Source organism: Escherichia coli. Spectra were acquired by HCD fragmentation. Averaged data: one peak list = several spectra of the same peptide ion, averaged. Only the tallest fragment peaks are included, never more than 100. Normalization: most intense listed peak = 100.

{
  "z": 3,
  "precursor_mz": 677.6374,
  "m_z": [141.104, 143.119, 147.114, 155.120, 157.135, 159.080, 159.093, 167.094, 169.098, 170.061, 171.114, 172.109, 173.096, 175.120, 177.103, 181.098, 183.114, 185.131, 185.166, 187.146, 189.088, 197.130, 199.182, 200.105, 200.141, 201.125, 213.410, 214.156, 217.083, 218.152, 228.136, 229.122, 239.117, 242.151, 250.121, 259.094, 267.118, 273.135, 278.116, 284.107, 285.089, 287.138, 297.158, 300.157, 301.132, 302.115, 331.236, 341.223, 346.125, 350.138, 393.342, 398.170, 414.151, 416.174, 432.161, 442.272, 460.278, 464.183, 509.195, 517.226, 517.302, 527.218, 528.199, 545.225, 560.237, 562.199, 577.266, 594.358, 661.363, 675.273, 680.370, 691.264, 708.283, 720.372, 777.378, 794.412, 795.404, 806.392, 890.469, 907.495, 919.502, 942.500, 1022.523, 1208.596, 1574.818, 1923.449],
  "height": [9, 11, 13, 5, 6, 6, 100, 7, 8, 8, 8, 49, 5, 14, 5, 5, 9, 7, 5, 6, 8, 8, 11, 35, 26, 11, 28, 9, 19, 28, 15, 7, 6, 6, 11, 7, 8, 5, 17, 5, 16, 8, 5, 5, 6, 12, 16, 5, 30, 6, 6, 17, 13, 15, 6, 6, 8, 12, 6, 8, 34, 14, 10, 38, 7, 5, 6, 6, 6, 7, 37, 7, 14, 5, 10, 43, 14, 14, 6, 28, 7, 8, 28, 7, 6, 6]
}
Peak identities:
159.093 → immonium W
172.109 → a2
545.225 → b5
680.370 → y6
200.105 → b2
517.302 → y5
346.125 → internal SEE
218.152 → y2
200.141 → y2-H2O
217.083 → internal SE
398.170 → b4-H2O
278.116 → internal YN
331.236 → y3
416.174 → b4
527.218 → b5-H2O
708.283 → b6
795.404 → y7
147.114 → y1
302.115 → internal WD
201.125 → y2-NH3
250.121 → internal YN-CO
777.378 → y7-H2O
460.278 → y4
517.226 → a5
189.088 → internal SE-CO
287.138 → b3
185.131 → internal IA
229.122 → internal DL
259.094 → internal EE
509.195 → internal SEEY
350.138 → internal YGE
301.132 → internal NW
890.469 → y8-H2O
442.272 → y4-H2O
157.135 → internal IA-CO
159.080 → internal AS
300.157 → internal GEI
273.135 → internal NW-CO
Potential peptides:
1) [Carbamidomethyl]-AASEEYNWDLDYGEIAK, 99%
Modifications: carbamidomethylation on the N-terminus; Formula: C90H127N21O33; Calculated mass: 2029.8905 Da